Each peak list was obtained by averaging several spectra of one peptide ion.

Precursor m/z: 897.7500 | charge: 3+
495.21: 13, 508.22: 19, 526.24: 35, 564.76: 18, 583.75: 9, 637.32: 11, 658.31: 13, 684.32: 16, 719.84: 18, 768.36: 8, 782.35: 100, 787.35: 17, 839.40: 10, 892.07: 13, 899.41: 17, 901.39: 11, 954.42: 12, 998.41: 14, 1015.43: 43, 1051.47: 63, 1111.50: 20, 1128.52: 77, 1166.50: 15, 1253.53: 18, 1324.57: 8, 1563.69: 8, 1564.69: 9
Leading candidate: QTWELENNIPAAASDPDAMDAIYR, probability 99%
PTMs: none
Elemental formula: C116H175N31O41S
Monoisotopic mass: 2690.2282 Da
Order not shown by the fragments: Q1-L5, P10-A12, D20-R24
Interpreted peaks:
y15++ 782.35
b9 1128.52
y9 1051.47
b8 1015.43
y9++ 526.24
b9-NH3 1111.50
y11 1253.53
b6 787.35
y10 1166.50
b8-NH3 998.41
b5 658.31
y8 954.42
b7 901.39
y5 637.32
y7 839.40
y10++ 583.75
y15 M+1 1564.69
y12 1324.57
y6 768.36
y15 1563.69

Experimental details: Organism(s): Zea mays. Fragmentation | CID.